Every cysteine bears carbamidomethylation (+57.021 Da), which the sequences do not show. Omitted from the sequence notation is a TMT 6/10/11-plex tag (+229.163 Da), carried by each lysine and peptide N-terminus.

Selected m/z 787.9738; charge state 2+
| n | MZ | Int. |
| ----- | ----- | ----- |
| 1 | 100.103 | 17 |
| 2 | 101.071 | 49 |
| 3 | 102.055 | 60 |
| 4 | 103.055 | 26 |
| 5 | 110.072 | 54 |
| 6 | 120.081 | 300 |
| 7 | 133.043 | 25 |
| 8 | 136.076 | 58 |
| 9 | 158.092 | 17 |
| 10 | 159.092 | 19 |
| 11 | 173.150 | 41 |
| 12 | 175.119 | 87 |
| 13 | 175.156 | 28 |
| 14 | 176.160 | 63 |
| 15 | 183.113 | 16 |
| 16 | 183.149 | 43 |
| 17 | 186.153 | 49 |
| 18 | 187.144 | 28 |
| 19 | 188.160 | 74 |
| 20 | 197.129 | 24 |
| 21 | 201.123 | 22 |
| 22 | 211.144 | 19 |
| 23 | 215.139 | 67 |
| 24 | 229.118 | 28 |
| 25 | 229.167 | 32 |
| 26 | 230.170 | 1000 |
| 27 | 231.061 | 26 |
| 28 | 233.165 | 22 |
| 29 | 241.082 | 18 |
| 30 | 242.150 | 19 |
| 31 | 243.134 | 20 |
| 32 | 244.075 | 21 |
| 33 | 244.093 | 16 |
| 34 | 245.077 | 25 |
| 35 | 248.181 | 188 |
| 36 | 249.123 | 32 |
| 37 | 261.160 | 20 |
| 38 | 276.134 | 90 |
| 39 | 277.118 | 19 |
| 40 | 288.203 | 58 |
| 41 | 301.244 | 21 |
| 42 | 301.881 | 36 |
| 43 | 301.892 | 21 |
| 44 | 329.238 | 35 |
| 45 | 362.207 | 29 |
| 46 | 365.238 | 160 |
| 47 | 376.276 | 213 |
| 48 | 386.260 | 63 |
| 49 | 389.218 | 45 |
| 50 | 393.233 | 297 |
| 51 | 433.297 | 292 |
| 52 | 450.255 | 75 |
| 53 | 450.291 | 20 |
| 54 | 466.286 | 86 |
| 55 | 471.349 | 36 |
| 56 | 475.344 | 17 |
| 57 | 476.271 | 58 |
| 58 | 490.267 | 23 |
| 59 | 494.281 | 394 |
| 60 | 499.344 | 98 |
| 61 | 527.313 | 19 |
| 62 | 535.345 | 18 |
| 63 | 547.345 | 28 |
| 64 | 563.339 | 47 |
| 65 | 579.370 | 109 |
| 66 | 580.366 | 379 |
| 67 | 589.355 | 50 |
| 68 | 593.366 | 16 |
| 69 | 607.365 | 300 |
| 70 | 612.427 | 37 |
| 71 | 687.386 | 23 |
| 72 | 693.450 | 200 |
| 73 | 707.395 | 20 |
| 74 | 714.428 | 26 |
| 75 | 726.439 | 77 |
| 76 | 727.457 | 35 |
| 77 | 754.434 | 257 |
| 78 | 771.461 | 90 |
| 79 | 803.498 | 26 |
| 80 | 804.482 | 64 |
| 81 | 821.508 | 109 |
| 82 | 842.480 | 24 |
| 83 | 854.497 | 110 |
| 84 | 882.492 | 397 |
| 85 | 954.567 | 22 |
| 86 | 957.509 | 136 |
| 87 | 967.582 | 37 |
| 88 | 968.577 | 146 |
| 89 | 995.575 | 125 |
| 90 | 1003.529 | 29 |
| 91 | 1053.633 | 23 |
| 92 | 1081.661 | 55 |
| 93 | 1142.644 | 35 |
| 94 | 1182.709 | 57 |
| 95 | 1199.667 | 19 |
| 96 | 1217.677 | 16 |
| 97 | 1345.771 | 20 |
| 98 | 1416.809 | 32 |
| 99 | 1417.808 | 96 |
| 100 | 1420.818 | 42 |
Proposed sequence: YTLFQIFGK (confidence 99%)
PTMs: only the fixed ones | Theoretical neutral mass: 1573.9274 Da | Precursor error: +3.6 ppm | Cleavages seen: 8 of 8 | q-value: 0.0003 | Organism: Mus musculus | Measured neutral mass: 1573.933 Da | Stretches of unproven order: none
Annotation: 101.071 is Q immonium, 120.081 is F immonium, 136.076 is Y immonium, 187.144 is int(TL-CO), 197.129 is int(TL-H2O), 215.139 is int(TL), 230.170 is intact tag, 233.165 is int(LF-CO), 242.150 is int(QI), 261.160 is int(LF), 276.134 is int(FQ), 362.207 is int(TLF), 365.238 is a1, 376.276 is y1, 389.218 is int(LFQ), 393.233 is b1, 433.297 is y2, 466.286 is a2, 476.271 is b2-H2O, 490.267 is int(TLFQ), 494.281 is b2, 563.339 is y3-NH3, 579.370 is a3, 580.366 is y3, 589.355 is b3-H2O, 607.365 is b3, 693.450 is y4, 726.439 is a4, 754.434 is b4, 804.482 is y5-NH3, 821.508 is y5, 854.497 is a5, 882.492 is b5, 967.582 is a6, 968.577 is y6, 995.575 is b6, 1081.661 is y7, 1142.644 is b7, 1182.709 is y8, 1199.667 is b8

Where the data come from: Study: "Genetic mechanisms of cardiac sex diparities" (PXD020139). The sample was prepared from Mus musculus. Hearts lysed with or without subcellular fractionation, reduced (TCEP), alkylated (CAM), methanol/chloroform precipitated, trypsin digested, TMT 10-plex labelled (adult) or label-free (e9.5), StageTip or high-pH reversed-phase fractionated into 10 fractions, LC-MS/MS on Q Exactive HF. Recorded for this sample: material: heart; mixed conditions: sexes and strains or genotypes in one TMT set; fraction: 3. The peptides result from digestion with trypsin. Setup: Q Exactive HF, HCD.